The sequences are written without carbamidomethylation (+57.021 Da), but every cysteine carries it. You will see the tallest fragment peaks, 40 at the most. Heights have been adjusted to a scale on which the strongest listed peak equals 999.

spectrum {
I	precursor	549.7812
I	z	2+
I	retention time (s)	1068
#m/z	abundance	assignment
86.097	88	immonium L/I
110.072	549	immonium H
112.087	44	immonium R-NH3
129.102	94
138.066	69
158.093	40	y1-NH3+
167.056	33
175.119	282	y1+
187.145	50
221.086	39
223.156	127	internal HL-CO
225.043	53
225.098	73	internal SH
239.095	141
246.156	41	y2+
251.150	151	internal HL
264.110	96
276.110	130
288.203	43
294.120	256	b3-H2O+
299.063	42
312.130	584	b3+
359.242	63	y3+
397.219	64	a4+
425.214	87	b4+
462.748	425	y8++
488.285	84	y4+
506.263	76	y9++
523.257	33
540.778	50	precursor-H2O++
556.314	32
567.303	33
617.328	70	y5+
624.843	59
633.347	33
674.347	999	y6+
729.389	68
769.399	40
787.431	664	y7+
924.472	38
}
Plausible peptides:
1. SSHLGEEIAR (99%)
PTMs: none
Formula: C45H75N15O17
Monoisotopic mass: 1097.5465 Da
Intensity explained: 81%
Species: Frankia alni
Precursor neutral mass: 1097.548 Da

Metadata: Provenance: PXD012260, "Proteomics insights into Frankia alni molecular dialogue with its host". Sampled organism(s): Frankia alni ACN14a. The sample: strain: ACN14a. Proteins were proteolysed with trypsin. Acquisition instrument: Q Exactive.